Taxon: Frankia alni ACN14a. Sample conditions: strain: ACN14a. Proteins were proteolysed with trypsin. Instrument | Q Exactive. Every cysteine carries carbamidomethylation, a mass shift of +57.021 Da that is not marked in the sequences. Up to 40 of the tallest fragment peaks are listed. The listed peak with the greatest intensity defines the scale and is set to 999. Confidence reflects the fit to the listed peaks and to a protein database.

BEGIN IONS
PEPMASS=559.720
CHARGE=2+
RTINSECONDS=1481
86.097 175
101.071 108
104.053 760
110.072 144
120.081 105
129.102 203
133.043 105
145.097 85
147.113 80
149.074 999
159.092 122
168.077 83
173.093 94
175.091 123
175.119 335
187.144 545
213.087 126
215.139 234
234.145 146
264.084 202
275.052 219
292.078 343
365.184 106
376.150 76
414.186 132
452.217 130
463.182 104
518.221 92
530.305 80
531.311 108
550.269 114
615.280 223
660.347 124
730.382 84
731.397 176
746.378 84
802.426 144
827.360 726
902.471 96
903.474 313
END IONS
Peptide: MCPDYSMSK
ID confidence: secure, 99%
Modified residues: only the fixed ones
Calculated mass: 1117.4242 Da
Share of listed intensity explained: 40%
Bond coverage: 6 of 8
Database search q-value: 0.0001
From protein: Short-chain dehydrogenase/reductase (FRAAL6318, Q0RC86)
Protein positions: 133-141
Precursor neutral mass: 1117.425 Da
Order taken from the database: M1-C2, P3-D4
Peak assignments:
104.053	Imm-M
827.360	y7
292.078	b2
615.280	y5
129.102	y1-H2O
264.084	a2
234.145	y2
414.186	y7++
452.217	y4
365.184	y3
133.043	Imm-C(cam)
463.182	int PDYS
147.113	y1
376.150	int PDY